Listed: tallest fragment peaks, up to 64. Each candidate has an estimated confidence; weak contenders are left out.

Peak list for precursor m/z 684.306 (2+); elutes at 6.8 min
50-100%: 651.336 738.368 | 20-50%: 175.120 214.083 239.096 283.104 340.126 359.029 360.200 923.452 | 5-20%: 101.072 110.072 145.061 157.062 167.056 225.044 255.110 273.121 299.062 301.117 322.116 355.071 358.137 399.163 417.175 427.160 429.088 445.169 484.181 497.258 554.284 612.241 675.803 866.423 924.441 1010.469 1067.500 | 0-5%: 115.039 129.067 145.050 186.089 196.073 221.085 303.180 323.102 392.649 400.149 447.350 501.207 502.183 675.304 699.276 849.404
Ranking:
* [Formyl]-QGSGSGQSPGHGQR: 90%
PTMs: formylation on the N-terminus
Formula: C52H82N22O22
Intensity explained: 76%
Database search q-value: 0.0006
Protein: Hornerin (HRNR, Q86YZ3)
Species: Homo sapiens
Neutral mass: 1366.597 Da
Residues whose order the peaks leave open: none
Assignments:
651.336 → y6
738.368 → y7
360.200 → y3
340.126 → b4-H2O
923.452 → y9
214.083 → b2
175.120 → y1
283.104 → b3-H2O
1067.500 → y11
273.121 → a3
157.062 → b1
358.137 → b4
301.117 → b3
497.258 → y4
417.175 → a5
866.423 → y8
145.061 → int GS
484.181 → b6-H2O
1010.469 → y10
445.169 → b5
612.241 → b7-H2O
101.072 → imm(Q)
554.284 → y5
675.803 → precursor-NH3++
427.160 → b5-H2O
110.072 → imm(H)
196.073 → b2-H2O
129.067 → a1
186.089 → a2
303.180 → y2
699.276 → b8-H2O
502.183 → b6
675.304 → precursor-H2O++
849.404 → y8-NH3

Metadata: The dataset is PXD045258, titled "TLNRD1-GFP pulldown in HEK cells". Source species: Homo sapiens. Sample details: strain: HEK293T; material: cell lysate; genotype: transient expression of GFP; treatment: GFP bait (control); medium: DMEM with 10% fetal bovine serum; extract: GFP-Trap pulldown. The proteins underwent trypsin digestion. The fragmentation method was HCD, and the measurements were made on Orbitrap Fusion Lumos.